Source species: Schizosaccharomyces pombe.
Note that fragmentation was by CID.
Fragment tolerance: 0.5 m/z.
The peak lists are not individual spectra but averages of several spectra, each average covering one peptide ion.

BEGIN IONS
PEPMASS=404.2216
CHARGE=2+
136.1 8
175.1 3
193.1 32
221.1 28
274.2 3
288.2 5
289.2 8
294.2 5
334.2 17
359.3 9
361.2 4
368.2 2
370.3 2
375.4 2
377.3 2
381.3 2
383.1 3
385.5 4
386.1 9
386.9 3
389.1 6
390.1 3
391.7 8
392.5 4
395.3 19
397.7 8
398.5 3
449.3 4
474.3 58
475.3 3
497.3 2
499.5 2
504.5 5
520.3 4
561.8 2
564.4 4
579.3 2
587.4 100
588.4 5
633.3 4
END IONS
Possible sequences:
  GYLDALR, probability 99%
Mods: none
Matched intensity: 77%
From protein: Protein hob3 (hob3, Q9UUM7)
Organism: Schizosaccharomyces pombe
Residues the ladder does not order: G1-Y2
Peak identities:
* 587.4 = y5
* 474.3 = y4
* 193.1 = a2
* 221.1 = b2
* 395.3 = p-H2O++
* 334.2 = b3
* 359.3 = y3
* 136.1 = Imm-Y
* 288.2 = y2
* 294.2 = y5++
* 588.4 = y5 isotope
* 449.3 = b4
* 520.3 = b5
* 633.3 = b6
* 175.1 = y1
* 475.3 = y4 isotope